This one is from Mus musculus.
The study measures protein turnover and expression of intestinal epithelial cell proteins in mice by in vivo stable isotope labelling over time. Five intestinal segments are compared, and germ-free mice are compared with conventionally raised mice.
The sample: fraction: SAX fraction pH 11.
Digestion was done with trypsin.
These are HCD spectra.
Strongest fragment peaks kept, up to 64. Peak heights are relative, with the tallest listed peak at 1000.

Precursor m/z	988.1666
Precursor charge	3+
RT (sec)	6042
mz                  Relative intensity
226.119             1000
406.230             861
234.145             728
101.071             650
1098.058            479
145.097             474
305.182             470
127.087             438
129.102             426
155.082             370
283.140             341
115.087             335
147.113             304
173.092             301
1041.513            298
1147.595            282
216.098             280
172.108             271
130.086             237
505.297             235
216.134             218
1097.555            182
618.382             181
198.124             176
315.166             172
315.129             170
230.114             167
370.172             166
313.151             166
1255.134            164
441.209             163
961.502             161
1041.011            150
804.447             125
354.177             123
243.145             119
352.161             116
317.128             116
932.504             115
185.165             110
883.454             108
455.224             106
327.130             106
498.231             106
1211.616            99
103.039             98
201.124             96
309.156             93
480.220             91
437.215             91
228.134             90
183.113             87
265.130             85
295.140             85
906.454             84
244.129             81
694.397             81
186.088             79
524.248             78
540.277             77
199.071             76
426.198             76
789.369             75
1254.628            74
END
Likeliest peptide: TAGPQSQVLC(cam)GVMMDRSLVQGELVTASK
Probability: 0.99
Not ruled out: none
Elemental formula: C123H212N36O42S3; Monoisotopic mass: 2961.4722 Da; Error: +1.9 ppm; Explained intensity: 76%; Order not shown by the fragments: T1-A2, P4-Q5, S6-V8, C10-D15, R16-V19, G21-E22
Peak assignments: 101.071: imm(Q) | 129.102: y1-H2O | 130.086: y1-NH3 | 145.097: a2 | 147.113: y1 | 155.082: b2-H2O | 173.092: b2 | 183.113: SL-H2O internal | 186.088: QG internal | 198.124: PQ-CO internal | 201.124: SL internal | 216.098: QS internal | 216.134: y2-H2O | 226.119: PQ internal | 228.134: QV internal | 230.114: b3 | 234.145: y2 | 283.140: GPQ internal | 295.140: PQS-H2O internal | 305.182: y3 | 309.156: b4-H2O | 313.151: PQS internal | 315.129: QGE internal | 315.166: SQV internal | 317.128: C(cam)GV internal | 354.177: AGPQ internal | 370.172: GPQS internal | 406.230: y4 | 437.215: b5-H2O | 441.209: PQSQ internal | 455.224: b5 | 505.297: y5 | 524.248: b6-H2O | 540.277: PQSQV internal | 618.382: y6 | 694.397: y13^2+ | 804.447: y8 | 932.504: y9 | 1041.011: y19^2+ | 1041.513: y19^2+ isotope | 1097.555: y20^2+ | 1254.628: y23^2+ | 1255.134: y23^2+ isotope